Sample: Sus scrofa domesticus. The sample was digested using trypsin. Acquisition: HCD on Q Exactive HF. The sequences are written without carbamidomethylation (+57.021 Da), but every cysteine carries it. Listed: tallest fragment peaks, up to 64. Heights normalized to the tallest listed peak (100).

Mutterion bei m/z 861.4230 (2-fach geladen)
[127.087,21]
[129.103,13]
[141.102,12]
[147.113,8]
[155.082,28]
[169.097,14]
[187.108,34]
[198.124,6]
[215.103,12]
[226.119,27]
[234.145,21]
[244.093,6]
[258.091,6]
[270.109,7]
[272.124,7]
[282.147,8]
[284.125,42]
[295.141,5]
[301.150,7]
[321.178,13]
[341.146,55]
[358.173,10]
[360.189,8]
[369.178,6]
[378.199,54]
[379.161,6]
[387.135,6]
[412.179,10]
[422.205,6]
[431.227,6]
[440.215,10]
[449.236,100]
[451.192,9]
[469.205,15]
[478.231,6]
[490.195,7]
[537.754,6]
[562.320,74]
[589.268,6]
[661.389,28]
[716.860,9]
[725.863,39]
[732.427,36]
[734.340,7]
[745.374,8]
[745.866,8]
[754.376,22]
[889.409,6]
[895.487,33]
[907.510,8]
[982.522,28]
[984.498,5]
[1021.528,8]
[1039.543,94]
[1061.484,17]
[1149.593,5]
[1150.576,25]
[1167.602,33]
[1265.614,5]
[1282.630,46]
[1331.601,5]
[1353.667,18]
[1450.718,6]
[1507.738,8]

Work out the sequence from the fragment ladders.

Converting the precursor at m/z 861.4230 (2+) to neutral mass gives 1720.831 Da.

y series read C-terminus first; origin at water plus a proton (19.018):
y1 147.113: +128.095 = K
y2 234.145: +87.032 = S
y3 321.178: +87.033 = S
y4 378.199: +57.021 = G
y5 449.236: +71.037 = A
y6 562.320: +113.084 = L/I
y7 661.389: +99.069 = V
y8 732.427: +71.038 = A
y9 895.487: +163.060 = Y
y10 982.522: +87.035 = S
y11 1039.543: +57.021 = G
y12 1167.602: +128.059 = Q
y13 1282.630: +115.028 = D
y14 1353.667: +71.037 = A
y15 1450.718: +97.051 = P
y16 1507.738: +57.020 = G
The last y ion falls 214.10 short of MH+, which corresponds to a gap, perhaps D + V

With a proton (1.007) as the starting point, the b ladder from the N-terminus reads:
b2 215.103: +214.096 = a gap, perhaps D + V
b3 272.124: +57.021 = G
b4 369.178: +97.054 = P
b5 440.215: +71.037 = A

Reading, N- to C-terminus: <214.096>GPADQGSYAVLAGSSK (unresolved stretches are given as masses). Any L could be I.

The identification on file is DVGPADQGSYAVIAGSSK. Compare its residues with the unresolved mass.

- DV: calculated 214.095, observed 214.096
The peptide's calculated mass is 1720.827 Da.

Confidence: confident, 99%
Fragment assignments: internal-GP-CO = 127.087; y1-H2O = 129.103; internal-PA-CO = 141.102; y1 = 147.113; internal-GP = 155.082; internal-PA = 169.097; a2 = 187.108; b2 = 215.103; internal-GPA = 226.119; y2 = 234.145; internal-DQ = 244.093; b3 = 272.124; internal-PAD = 284.125; y3 = 321.178; internal-GPAD = 341.146; y4-H2O = 360.189; b4 = 369.178; y4 = 378.199; internal-GSYA = 379.161; b5-H2O = 422.205; y5-H2O = 431.227; b5 = 440.215; y5 = 449.236; internal-PADQG = 469.205; y6 = 562.320; y7 = 661.389; y15-H2O++ = 716.860; y15++ = 725.863; y8 = 732.427; y16-H2O++ = 745.374; y16-NH3++ = 745.866; y16++ = 754.376; y9 = 895.487; y10 = 982.522; y11-H2O = 1021.528; y11 = 1039.543; y12-H2O = 1149.593; y12-NH3 = 1150.576; y12 = 1167.602; y13-NH3 = 1265.614; y13 = 1282.630; y14 = 1353.667; y15 = 1450.718; y16 = 1507.738